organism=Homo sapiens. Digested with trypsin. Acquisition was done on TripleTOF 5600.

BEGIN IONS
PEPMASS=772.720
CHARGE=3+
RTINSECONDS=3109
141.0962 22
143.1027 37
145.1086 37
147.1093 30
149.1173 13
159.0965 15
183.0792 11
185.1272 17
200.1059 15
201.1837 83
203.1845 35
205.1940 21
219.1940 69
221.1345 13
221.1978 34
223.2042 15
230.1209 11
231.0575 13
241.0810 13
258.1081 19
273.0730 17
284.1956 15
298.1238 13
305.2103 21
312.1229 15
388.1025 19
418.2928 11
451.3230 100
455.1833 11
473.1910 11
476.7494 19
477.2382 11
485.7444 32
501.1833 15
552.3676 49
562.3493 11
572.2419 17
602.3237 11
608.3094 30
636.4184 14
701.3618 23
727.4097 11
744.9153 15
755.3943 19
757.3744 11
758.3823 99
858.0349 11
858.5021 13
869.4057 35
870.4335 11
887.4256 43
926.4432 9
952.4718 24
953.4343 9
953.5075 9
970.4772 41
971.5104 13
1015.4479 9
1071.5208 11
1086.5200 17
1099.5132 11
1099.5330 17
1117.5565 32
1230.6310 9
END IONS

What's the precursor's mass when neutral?
Take the m/z, subtract 1.00728, multiply what remains by 3, and you get 2315.138 Da.

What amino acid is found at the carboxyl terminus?
Lysine, written K.

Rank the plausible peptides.
[iTRAQ8plex]-TSDFNTFLAQEGC[Methylthio]TK[iTRAQ8plex]
Confidence in the match: almost certain, 99%

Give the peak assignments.
305.2103 cleaved tag, 552.3676 y2, 701.3618 y3, 755.3943 b4, 758.3823 y4, 887.4256 y5, 952.4718 b6-H2O, 970.4772 b6, 1086.5200 y7, 1099.5330 b7-H2O, 1230.6310 b8

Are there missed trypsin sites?
Zero missed sites.

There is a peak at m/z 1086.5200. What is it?
m/z 1086.5200 is assigned as y7, that is, the last 7 residues (AQEGCTK), charge 1+.